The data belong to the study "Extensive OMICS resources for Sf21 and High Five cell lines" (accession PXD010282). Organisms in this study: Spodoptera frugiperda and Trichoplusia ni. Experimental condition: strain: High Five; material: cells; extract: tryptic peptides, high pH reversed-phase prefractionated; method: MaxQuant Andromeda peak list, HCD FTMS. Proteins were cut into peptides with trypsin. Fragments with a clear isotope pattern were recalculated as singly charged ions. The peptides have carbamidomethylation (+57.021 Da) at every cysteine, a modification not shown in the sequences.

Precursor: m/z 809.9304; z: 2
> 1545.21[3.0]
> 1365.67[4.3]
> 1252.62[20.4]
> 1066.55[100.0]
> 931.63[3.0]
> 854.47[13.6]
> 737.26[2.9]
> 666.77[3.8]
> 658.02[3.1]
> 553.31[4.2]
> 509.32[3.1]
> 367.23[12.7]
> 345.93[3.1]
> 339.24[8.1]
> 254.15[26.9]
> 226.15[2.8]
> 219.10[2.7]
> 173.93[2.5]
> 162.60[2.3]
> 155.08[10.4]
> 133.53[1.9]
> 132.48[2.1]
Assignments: 1066.55 = y9, 1252.62 = y10 +W, 155.08 = b2 +PG, 254.15 = b3 +V, 367.23 = b4 +L, 553.31 = b5 +W, 226.15 = a3, 339.24 = a4
Best match: PGVLWPDMHLLANR, 90%
Mods: none | Monoisotopic mass: 1617.8450 Da | Error: +0.8 ppm | Cleavages seen: 4 of 13 | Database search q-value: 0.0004 | Organism: Trichoplusia ni | Observed mass: 1617.846 Da | Residues the ladder does not order: P1-G2, P6-R14